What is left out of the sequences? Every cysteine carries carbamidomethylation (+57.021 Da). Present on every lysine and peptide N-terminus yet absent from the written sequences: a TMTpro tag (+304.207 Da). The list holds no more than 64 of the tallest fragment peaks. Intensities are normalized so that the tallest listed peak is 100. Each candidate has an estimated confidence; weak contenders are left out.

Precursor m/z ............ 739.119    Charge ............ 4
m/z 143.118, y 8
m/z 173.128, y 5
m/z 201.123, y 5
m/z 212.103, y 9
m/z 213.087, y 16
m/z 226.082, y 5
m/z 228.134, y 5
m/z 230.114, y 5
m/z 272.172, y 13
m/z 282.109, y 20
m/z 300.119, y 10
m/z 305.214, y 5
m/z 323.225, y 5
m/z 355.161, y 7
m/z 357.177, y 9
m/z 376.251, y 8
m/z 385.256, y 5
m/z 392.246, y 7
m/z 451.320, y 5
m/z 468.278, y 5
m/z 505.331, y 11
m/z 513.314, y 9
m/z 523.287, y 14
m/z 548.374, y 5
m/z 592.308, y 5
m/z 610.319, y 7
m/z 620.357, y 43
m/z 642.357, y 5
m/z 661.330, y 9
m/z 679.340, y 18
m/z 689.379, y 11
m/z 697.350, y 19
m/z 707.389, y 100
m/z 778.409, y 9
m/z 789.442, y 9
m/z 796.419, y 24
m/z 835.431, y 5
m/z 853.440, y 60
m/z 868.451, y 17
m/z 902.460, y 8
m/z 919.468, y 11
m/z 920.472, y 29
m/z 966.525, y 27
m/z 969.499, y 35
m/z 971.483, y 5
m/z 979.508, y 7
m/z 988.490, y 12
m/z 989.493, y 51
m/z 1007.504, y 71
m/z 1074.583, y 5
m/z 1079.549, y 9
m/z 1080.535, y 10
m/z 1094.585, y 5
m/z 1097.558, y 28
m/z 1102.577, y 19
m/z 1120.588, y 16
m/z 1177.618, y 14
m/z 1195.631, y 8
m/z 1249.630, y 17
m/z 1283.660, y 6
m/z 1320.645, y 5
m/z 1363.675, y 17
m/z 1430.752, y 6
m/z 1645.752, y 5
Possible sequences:
- AM[+15.9949]SSVGIQTISDCSVQTEPEQLPR | high
PTMs: oxidation on M2; Molecular formula: C116[13C]7H206N32[15N]2O45S2; Intensity explained: 40%; Bond coverage: 18 of 23; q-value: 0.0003; From protein: Protein bassoon (Bsn, O88778); Neutral mass: 2952.447 Da
Labelled peaks:
  272.172 y2 +PR
  385.256 y3 +L
  513.314 y4 +Q
  642.357 y5 +E
  868.451 y7 +EP
  969.499 y8 +T
  1097.558 y9 +Q
  1283.660 y11 +SV
  1645.752 y14 +SDC
  376.251 b1 +A
  523.287 b2 +M[+15.9949]
  610.319 b3 +S
  697.350 b4 +S
  796.419 b5 +V
  853.440 b6 +G
  966.525 b7 +I
  1094.585 b8 +Q
  1195.631 b9 +T
  1079.549 y9-H2O
  1080.535 y9-NH3
  592.308 b3-H2O
  679.340 b4-H2O
  778.409 b5-H2O
  789.442 b6-CH4SO
  835.431 b6-H2O
  1177.618 b9-H2O
  355.161 PEQ internal
  305.214 cleaved tag

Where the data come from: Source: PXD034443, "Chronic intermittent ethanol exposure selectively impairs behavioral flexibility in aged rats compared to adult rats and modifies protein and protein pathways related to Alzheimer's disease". Taxonomy: Rattus norvegicus. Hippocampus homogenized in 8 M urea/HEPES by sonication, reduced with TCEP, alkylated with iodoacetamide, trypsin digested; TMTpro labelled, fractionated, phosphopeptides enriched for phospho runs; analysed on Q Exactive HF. Recorded for this sample: material: hippocampus; time: young adult (8 weeks old at start); tmt mix: ethanol gavage and water gavage rats; fraction: 15. The protease here was trypsin. Instrument | Q Exactive HF.